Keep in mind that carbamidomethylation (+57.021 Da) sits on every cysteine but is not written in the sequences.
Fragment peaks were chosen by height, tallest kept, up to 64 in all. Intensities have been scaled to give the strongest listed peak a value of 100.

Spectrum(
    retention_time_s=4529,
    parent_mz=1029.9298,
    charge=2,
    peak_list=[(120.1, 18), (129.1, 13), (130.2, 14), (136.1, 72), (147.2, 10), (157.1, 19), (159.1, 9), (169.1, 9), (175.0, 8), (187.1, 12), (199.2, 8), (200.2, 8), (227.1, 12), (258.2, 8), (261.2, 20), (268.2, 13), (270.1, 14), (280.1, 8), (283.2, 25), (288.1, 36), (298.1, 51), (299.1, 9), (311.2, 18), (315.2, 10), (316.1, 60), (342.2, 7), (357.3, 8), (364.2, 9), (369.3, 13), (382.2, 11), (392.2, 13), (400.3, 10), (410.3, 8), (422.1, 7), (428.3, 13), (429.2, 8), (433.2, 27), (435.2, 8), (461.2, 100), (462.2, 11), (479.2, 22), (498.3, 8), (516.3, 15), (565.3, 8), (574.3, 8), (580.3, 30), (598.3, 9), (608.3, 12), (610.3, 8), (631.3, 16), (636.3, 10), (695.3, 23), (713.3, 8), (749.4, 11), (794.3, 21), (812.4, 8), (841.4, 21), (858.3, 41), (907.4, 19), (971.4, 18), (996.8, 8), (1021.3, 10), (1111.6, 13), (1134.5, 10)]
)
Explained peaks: y1 +K (147.2), y2 +N (261.2), y4 +GD (433.2), y5 +M(ox) (580.3), y6 +D (695.3), y7 +Y (858.3), y8 +I (971.4), y9 +Y (1134.5), b2 +EW (316.1), b3 +Y (479.2), y1-H2O (129.1), b2-H2O (298.1), b3-H2O (461.2), b4-H2O (608.3), b6-NH3 (794.3), b7-H2O (907.4), a2 (288.1), a4 (598.3), imm(F) (120.1), imm(Y) (136.1), imm(W) (159.1), b3-H2O M+1 (462.2)
Top candidate: EWYFANNYIYDM(ox)GDNK 99%
PTMs: oxidation on M12; Theoretical neutral mass: 2057.8465 Da; Error: -0.7 ppm; Intensity explained: 58%; Bond coverage: 10 of 15; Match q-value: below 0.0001; Precursor neutral mass: 2057.845 Da

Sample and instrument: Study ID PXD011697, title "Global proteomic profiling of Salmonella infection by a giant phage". The proteins underwent trypsin digestion. Measurements were performed with Orbitrap Fusion Lumos as the instrument. Fragments were measured at unit resolution, so match them within 0.5 m/z.